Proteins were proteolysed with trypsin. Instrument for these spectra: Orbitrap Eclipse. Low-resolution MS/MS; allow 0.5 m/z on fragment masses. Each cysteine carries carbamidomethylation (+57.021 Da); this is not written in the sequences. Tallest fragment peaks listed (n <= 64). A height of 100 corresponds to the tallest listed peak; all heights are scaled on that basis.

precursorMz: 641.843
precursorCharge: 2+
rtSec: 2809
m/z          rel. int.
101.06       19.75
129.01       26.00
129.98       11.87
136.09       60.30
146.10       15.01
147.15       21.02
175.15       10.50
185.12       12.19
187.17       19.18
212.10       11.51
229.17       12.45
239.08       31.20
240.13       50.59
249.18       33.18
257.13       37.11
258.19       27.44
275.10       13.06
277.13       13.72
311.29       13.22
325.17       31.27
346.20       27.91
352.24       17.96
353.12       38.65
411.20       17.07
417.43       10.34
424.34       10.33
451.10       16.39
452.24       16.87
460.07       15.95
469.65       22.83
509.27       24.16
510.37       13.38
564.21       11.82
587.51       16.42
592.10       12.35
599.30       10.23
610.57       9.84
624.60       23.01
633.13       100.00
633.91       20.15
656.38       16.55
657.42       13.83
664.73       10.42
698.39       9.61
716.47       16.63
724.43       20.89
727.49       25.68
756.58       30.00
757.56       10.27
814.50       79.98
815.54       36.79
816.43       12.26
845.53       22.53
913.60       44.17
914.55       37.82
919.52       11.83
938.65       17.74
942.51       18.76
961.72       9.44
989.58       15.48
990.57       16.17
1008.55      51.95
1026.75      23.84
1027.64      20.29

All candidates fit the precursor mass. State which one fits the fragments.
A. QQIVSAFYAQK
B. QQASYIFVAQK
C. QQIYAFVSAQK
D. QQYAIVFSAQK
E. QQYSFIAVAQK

A, peptide QQIVSAFYAQK. The b and y ion matches total 12 for A, 8 for B, 7 for C, 6 for D and 7 for E.

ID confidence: 99%
Ions assigned: 101.06 is a1; 136.09 is immonium Y; 147.15 is y1; 229.17 is a2; 239.08 is b2-H2O; 240.13 is b2-NH3; 257.13 is b2; 275.10 is y2; 346.20 is y3; 352.24 is b3-H2O; 353.12 is b3-NH3; 452.24 is b4-NH3; 509.27 is y4; 633.13 is p-H2O^2; 656.38 is y5; 727.49 is y6; 814.50 is y7; 815.54 is y7+i; 913.60 is y8; 919.52 is b8-H2O; 990.57 is b9-H2O; 1008.55 is b9; 1026.75 is y9